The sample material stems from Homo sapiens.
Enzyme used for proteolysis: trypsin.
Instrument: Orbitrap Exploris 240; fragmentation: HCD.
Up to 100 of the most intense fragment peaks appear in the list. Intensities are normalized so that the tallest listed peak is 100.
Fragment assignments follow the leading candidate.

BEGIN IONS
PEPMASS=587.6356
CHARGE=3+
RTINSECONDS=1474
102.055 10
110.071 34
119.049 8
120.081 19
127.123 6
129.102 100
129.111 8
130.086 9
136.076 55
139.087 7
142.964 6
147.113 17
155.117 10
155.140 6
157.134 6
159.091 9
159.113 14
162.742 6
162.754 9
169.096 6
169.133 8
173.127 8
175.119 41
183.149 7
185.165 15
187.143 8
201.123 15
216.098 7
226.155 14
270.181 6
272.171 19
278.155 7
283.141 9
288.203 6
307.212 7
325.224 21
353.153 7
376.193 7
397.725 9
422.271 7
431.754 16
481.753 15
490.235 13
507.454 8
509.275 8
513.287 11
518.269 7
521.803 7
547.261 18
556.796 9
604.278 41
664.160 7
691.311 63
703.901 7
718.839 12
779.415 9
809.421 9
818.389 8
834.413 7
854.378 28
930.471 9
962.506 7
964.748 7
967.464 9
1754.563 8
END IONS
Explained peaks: 175.119: y1, 376.193: y4, 490.235: y6, 547.261: y7, 604.278: y8, 691.311: y9, 854.378: y10, 967.464: y11, 718.839: y15^2, 155.117: b1, 226.155: b2, 325.224: b3, 422.271: b4, 397.725: b7^2, 307.212: b3-H2O, 127.123: a1, 102.055: immonium E, 136.076: immonium Y
Matches: {"[+26.0157]-KAVPKEDIYSGGGGGGSR": "more likely than not"}
Measured neutral mass: 1759.885 Da